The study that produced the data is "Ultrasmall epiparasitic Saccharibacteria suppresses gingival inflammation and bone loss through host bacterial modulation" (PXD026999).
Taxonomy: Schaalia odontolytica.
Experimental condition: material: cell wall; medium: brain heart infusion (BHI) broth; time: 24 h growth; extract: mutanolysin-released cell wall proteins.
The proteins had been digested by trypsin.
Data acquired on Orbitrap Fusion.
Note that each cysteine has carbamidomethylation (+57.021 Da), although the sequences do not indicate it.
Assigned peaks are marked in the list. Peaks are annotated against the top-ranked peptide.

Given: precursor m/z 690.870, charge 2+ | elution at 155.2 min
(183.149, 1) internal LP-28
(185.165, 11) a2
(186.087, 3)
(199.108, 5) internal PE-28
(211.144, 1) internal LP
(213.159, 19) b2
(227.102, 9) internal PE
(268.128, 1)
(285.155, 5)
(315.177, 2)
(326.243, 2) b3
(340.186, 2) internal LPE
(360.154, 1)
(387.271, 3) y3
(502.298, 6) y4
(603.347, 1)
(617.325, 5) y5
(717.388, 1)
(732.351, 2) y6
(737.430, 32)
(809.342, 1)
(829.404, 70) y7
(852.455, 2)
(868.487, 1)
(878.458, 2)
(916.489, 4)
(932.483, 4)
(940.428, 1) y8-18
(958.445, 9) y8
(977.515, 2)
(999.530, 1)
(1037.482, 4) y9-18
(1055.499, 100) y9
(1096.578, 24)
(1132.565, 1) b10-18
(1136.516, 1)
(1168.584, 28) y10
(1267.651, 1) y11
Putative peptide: IVLPEPDDDRVL
Estimated probability: 99%
Mods: none | Share of listed intensity explained: 76% | Cleavage: one end was not made by the enzyme